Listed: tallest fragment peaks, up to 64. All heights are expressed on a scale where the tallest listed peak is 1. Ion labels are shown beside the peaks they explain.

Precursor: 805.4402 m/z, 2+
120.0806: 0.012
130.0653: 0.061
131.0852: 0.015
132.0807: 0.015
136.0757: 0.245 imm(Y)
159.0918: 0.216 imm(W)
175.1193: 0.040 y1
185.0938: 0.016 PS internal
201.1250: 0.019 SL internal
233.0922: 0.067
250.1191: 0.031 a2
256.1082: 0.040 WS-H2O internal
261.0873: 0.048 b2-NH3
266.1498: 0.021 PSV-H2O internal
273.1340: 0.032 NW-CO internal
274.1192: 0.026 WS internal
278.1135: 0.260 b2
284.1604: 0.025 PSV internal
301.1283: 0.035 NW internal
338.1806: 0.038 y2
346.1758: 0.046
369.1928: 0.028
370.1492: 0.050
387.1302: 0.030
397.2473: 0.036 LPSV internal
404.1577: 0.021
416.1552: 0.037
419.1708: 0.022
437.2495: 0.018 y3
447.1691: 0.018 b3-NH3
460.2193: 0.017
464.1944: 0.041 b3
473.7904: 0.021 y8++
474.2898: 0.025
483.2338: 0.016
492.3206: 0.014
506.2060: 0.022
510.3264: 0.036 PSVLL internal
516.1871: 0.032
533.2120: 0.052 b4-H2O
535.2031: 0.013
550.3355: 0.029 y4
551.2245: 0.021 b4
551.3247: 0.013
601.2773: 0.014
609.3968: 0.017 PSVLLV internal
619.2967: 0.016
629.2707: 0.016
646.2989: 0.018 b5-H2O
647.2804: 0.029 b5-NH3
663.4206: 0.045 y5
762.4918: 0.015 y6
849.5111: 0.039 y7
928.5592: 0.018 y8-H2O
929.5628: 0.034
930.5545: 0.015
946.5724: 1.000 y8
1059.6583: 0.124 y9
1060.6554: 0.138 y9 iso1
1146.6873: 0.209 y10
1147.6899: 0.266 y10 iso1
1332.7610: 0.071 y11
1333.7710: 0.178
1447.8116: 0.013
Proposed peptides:
1. YNWSLPSVLLVYR, 99%
Mods: none
Calculated mass: 1608.8664 Da
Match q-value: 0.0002
Residues whose order the peaks leave open: Y1-N2

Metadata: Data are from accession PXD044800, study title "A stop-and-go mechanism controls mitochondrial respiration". Species of origin: Saccharomyces cerevisiae. Conditions of this sample: material: mitochondria. Protease for the digest: trypsin. Measurements were performed with Orbitrap Exploris 480 as the instrument.